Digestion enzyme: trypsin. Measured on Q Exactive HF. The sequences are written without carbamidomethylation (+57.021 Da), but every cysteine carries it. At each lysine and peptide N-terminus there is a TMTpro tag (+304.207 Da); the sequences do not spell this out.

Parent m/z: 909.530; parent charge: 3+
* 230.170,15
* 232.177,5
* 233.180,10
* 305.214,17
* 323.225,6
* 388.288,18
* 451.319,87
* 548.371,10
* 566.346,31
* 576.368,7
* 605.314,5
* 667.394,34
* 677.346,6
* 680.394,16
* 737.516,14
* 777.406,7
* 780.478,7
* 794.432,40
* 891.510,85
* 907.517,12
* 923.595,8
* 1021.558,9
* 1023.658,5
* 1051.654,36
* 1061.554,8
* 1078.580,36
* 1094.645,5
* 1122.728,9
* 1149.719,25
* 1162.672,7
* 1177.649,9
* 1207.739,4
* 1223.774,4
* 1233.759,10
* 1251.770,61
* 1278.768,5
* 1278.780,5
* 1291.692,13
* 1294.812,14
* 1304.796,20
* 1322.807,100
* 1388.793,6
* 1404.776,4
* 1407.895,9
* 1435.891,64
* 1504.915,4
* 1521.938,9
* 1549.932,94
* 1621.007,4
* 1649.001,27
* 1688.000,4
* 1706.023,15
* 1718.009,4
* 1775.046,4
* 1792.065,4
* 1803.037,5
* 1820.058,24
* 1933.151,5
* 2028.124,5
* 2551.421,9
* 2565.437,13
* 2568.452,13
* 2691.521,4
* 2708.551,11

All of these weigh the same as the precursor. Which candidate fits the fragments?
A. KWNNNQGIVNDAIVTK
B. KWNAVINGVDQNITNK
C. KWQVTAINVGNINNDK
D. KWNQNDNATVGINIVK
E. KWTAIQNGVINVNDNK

C, peptide KWQVTAINVGNINNDK. A count of matched b and y ions gives 4 for A, 4 for B, 21 for C, 3 for D and 6 for E.

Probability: 99%
Explained peaks:
ion	m/z
cleaved tag	305.214
y1	451.319
y2	566.346
y3	680.394
b1	737.516
y4-NH3	777.406
y4	794.432
y5	907.517
b2	923.595
y6	1021.558
a3	1023.658
b3	1051.654
y7-NH3	1061.554
y7	1078.580
y8	1177.649
a5	1223.774
b5-H2O	1233.759
b5	1251.770
y9	1291.692
a6	1294.812
b6-H2O	1304.796
b6	1322.807
y10	1404.776
a7	1407.895
b7	1435.891
a8	1521.938
b8	1549.932
a9	1621.007
b9	1649.001
b10-H2O	1688.000
b10	1706.023
a11	1792.065
b11-NH3	1803.037
b11	1820.058
b12	1933.151